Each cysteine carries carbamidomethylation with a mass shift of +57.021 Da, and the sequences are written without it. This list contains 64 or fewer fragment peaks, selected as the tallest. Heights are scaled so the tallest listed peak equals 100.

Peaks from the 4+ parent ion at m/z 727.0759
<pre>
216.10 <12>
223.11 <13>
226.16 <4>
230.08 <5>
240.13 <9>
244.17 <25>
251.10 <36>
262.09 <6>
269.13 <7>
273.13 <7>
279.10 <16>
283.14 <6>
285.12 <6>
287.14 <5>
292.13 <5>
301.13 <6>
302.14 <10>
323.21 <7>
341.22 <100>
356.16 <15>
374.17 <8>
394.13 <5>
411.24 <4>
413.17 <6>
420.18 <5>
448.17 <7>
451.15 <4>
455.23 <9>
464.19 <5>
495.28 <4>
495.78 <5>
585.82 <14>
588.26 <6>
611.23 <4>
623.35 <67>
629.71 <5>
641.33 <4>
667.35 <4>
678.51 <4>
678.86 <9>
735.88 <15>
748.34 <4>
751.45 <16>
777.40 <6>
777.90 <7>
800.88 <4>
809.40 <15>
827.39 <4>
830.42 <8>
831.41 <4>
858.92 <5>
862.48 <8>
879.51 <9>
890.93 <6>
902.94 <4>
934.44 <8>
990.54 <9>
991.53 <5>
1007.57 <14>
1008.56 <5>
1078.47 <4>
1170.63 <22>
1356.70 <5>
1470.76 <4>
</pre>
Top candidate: ASQSVDYDGDSYM[Oxidation]NWYQQKPGQPPK
Assignment confidence: 0.99
Calculated monoisotopic mass: 2904.2661 Da
Precursor mass error: +2.9 ppm
Explained intensity: 88%
Measured neutral mass: 2904.274 Da
Order not fixed by the main ion series: A1-Q3, V5-D6, Y7-D10, P20-Q22, P24-K25
Fragment ions:
<pre>
216.10 <12> (internal-SQ)
223.11 <13> (internal-SY-CO)
226.16 <4> (y2-H2O)
230.08 <5> (none)
240.13 <9> (none)
244.17 <25> (y2)
251.10 <36> (internal-SY)
262.09 <6> (internal-M[Oxidation]N)
269.13 <7> (b3-H2O)
273.13 <7> (internal-NW-CO)
279.10 <16> (internal-DY)
283.14 <6> (internal-PGQ)
285.12 <6> (none)
287.14 <5> (b3)
292.13 <5> (internal-YQ)
301.13 <6> (internal-NW)
302.14 <10> (internal-SVD)
323.21 <7> (y3-H2O)
341.22 <100> (y3)
356.16 <15> (b4-H2O)
374.17 <8> (b4)
394.13 <5> (internal-DYD)
411.24 <4> (internal-QKPG)
413.17 <6> (none)
420.18 <5> (internal-YQQ)
448.17 <7> (internal-M[Oxidation]NW)
451.15 <4> (internal-DYDG)
455.23 <9> (b5-H2O)
464.19 <5> (internal-NWY)
495.28 <4> (none)
495.78 <5> (y9-NH3++)
585.82 <14> (y10++)
588.26 <6> (b6)
611.23 <4> (internal-YM[Oxidation]NW)
623.35 <67> (y6)
629.71 <5> (none)
641.33 <4> (none)
667.35 <4> (none)
678.51 <4> (none)
678.86 <9> (y11++)
735.88 <15> (y12++)
748.34 <4> (none)
751.45 <16> (y7)
777.40 <6> (y13-CH4SO++)
777.90 <7> (y13-CH4SO++ isotope)
800.88 <4> (y13-NH3++)
809.40 <15> (y13++)
827.39 <4> (none)
830.42 <8> (none)
831.41 <4> (none)
858.92 <5> (y14-CH4SO++)
862.48 <8> (y8-NH3)
879.51 <9> (y8)
890.93 <6> (y14++)
902.94 <4> (none)
934.44 <8> (y15++)
990.54 <9> (y9-NH3)
991.53 <5> (none)
1007.57 <14> (y9)
1008.56 <5> (y9 isotope)
1078.47 <4> (none)
1170.63 <22> (y10)
1356.70 <5> (y11)
1470.76 <4> (y12)
</pre>

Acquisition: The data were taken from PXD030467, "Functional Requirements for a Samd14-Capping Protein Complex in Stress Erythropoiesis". Mouse G1E-ΔEnh erythroid cells lacking Samd14 were engineered to express HA-tagged Samd14 or empty vector. Anti-HA pulldowns were analysed by mass spectrometry to find Samd14-interacting proteins, such as the actin capping protein complex. Mass spectrometer: Q Exactive.